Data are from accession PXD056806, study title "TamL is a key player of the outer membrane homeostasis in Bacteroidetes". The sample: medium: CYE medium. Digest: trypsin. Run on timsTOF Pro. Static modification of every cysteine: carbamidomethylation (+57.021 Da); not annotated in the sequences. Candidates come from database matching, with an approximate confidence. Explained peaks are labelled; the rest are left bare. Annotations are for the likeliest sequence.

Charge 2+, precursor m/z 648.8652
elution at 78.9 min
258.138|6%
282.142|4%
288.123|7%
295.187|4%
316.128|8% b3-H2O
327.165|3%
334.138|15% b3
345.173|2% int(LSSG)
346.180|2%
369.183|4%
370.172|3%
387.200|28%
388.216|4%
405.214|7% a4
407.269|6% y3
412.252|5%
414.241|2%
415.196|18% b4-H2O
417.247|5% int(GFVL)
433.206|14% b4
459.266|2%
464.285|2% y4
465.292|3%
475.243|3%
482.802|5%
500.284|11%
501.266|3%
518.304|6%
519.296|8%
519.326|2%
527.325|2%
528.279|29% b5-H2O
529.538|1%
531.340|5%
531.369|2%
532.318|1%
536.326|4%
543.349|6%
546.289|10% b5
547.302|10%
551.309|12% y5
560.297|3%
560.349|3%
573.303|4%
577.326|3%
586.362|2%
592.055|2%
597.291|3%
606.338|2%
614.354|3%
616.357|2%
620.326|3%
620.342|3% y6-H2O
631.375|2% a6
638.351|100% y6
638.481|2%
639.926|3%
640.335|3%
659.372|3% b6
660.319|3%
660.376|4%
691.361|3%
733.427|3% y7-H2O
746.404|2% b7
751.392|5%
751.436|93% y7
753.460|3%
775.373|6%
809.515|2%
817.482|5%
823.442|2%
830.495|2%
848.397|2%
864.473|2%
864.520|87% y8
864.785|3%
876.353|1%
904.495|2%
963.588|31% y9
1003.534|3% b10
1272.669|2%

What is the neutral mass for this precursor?
It comes to 1295.716 Da, via (m/z − 1.00728) × 2.

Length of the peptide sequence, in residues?
Peptide length = 12 residues.

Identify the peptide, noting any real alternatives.
EGFVLLSSGLFK
Estimated confidence: confident, 99%
Alternatives: none